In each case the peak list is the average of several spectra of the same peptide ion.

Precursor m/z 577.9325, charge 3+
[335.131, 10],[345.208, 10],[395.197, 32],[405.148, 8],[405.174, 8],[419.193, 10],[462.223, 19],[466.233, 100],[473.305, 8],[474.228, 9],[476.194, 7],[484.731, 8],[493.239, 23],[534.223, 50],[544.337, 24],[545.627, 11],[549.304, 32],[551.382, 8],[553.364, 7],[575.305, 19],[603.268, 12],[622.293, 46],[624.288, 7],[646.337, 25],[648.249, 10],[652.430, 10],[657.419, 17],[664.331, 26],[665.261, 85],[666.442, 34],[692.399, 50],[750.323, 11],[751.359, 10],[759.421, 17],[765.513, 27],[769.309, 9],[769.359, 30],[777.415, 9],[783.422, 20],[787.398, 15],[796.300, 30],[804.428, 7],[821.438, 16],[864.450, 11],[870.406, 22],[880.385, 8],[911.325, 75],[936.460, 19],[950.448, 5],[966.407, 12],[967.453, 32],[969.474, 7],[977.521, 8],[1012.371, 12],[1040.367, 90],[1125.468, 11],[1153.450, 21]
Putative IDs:
#1 RFDDMMDEIIAGYR (0.99)
Elemental formula: C74H114N20O24S2
Intensity explained: 48%
Bonds covered: 9 of 13
Peak labels:
395.197 y3
419.193 b3
466.233 y4
534.223 b4
665.261 b5
692.399 y6
796.300 b6
821.438 y7
911.325 b7
936.460 y8
1012.371 a8
1040.367 b8
1125.468 a9
1153.450 b9

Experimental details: Sample species: Zea mays. Fragmentation by CID.